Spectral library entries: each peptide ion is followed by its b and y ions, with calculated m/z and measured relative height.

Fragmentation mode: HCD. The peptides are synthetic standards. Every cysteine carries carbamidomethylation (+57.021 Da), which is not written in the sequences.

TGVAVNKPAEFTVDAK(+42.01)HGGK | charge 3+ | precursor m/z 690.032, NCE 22
147.113: 0.04 = y1
159.076: 0.05 = b2
258.145: 0.37 = b3
261.156: 0.14 = y3
320.182: 0.13 = y6^2+
329.182: 0.28 = b4
377.696: 0.05 = y7^2+
398.215: 0.05 = y4
427.230: 0.17 = y8^2+
428.250: 0.18 = b5
477.754: 0.15 = y9^2+
551.288: 0.17 = y10^2+
557.798: 0.05 = b11^2+
568.320: 0.04 = y5
608.322: 0.23 = b12^2+
639.357: 0.14 = y6
657.856: 0.12 = b13^2+
699.854: 0.17 = y13^2+
715.370: 0.16 = b14^2+
754.384: 0.47 = y7
763.902: 0.19 = y14^2+
820.923: 0.84 = y15^2+
853.453: 0.23 = y8
870.457: 0.59 = y16^2+
904.471: 0.06 = b17^2+
905.976: 1.00 = y17^2+
932.981: 0.05 = b18^2+
954.500: 0.14 = y9
955.510: 0.13 = y18^2+
961.492: 0.06 = b19^2+
967.521: 0.12 = b10
1101.569: 0.04 = y10
1114.589: 0.05 = b11

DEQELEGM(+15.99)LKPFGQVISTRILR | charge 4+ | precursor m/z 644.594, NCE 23
245.077: 0.47 = b2
373.135: 0.24 = b3
462.945: 0.13 = y12^3+
502.178: 0.24 = b4
505.644: 0.03 = y13^3+
592.350: 0.05 = y15^3+
595.274: 0.08 = b10^2+
611.357: 0.47 = y16^3+
615.262: 0.13 = b5
654.372: 0.63 = y17^3+
692.066: 0.74 = y18^3+
693.914: 0.50 = y12^2+
735.080: 1.00 = y19^3+
744.305: 0.05 = b6
763.391: 0.11 = b20^3+
777.767: 0.89 = y20^3+

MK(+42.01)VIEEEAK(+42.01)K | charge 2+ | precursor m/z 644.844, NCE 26
147.113: 0.07 = y1
302.153: 1.00 = b2
317.218: 0.08 = y2
388.255: 0.08 = y3
401.222: 0.58 = b3
514.306: 0.09 = b4
517.298: 0.08 = y4
579.324: 0.14 = y9^2+
643.348: 0.03 = b5
646.341: 0.15 = y5
772.391: 0.02 = b6
775.383: 0.33 = y6
888.467: 0.66 = y7
901.434: 0.01 = b7
972.471: 0.02 = b8
987.536: 0.83 = y8
1142.576: 0.02 = b9
1157.641: 0.04 = y9

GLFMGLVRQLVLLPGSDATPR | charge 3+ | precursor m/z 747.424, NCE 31
171.113: 0.04 = b2
175.119: 0.05 = y1
272.172: 0.03 = y2
318.181: 0.06 = b3
373.219: 0.02 = y3
400.698: 0.32 = y8^2+
444.257: 0.11 = y4
457.241: 0.02 = y9^2+
501.781: 0.03 = b9^2+
558.323: 0.14 = b10^2+
559.283: 0.02 = y5
607.858: 0.06 = b11^2+
619.327: 0.02 = b6
646.315: 0.05 = y6
664.400: 0.03 = b12^2+
703.337: 0.13 = y7
718.396: 0.03 = b7
761.939: 0.02 = y14^2+
800.390: 1.00 = y8
811.473: 0.03 = y15^2+
868.015: 0.01 = y16^2+
874.497: 0.02 = b8
896.526: 0.09 = y17^2+
913.474: 0.08 = y9
962.046: 0.03 = y18^2+
1002.555: 0.07 = b9
1026.558: 0.09 = y10
1035.580: 0.02 = y19^2+
1115.639: 0.08 = b10
1125.626: 0.03 = y11
1214.708: 0.14 = b11
1327.792: 0.14 = b12
1440.876: 0.10 = b13

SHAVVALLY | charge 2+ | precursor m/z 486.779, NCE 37
182.081: 0.63 = y1
225.098: 0.29 = b2
295.165: 0.15 = y2
296.135: 0.60 = b3
395.204: 0.48 = b4
494.272: 0.40 = b5
565.309: 1.00 = b6
678.393: 0.28 = b7

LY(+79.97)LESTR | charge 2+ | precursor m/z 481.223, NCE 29
175.119: 0.06 = y1
276.167: 0.04 = y2
357.121: 0.55 = b2
363.199: 0.24 = y3
470.205: 0.09 = b3
492.241: 0.30 = y4
599.248: 0.03 = b4
605.325: 1.00 = y5
848.355: 0.69 = y6